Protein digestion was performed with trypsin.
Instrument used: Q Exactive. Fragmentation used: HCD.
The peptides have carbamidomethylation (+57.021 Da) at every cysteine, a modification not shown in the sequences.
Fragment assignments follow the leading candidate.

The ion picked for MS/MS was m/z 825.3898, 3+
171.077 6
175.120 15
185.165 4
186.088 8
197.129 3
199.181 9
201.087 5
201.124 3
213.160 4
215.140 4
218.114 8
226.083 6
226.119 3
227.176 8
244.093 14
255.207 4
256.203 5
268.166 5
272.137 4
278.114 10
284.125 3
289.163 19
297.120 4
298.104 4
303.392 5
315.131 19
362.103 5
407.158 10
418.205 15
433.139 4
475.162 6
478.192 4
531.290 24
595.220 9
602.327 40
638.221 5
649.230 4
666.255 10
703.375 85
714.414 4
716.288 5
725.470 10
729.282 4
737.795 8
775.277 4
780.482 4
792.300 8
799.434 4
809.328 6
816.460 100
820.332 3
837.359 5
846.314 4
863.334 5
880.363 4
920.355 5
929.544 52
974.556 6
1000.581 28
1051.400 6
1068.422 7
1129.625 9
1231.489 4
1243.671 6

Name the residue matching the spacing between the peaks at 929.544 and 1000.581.
It works out to 71.037, which fits alanine (A) (residue mass 71.037).

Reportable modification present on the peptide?
Yes, it carries carbamylation on K6.

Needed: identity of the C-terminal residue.
R (arginine).

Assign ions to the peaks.
y1: 175.120
b2: 186.088
int IT-H2O: 197.129
int II-CO: 199.181
int EA: 201.087
int IT: 215.140
int NE-H2O: 226.083
int II: 227.176
int NE: 244.093
y2-NH3: 272.137
int YN: 278.114
y2: 289.163
b3-H2O: 297.120
b3-NH3: 298.104
b3: 315.131
int YNE: 407.158
y3: 418.205
b4: 475.162
int YNEA: 478.192
y4: 531.290
y5: 602.327
b5: 638.221
y6: 703.375
b12-NH3++: 729.282
b12++: 737.795
b6-NH3: 792.300
y7-NH3: 799.434
b6: 809.328
y7: 816.460
b7-NH3: 863.334
b7: 880.363
b8-NH3: 920.355
y8: 929.544
y9: 1000.581
b9-NH3: 1051.400
b9: 1068.422
y10: 1129.625
b10: 1231.489
y11: 1243.671

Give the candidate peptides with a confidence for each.
ANECYK[Carbamyl]AGMYNEAIITALENR, probability 0.90

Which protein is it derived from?
Lysine--tRNA ligase (lysS, P0CW66), residues 125 to 145.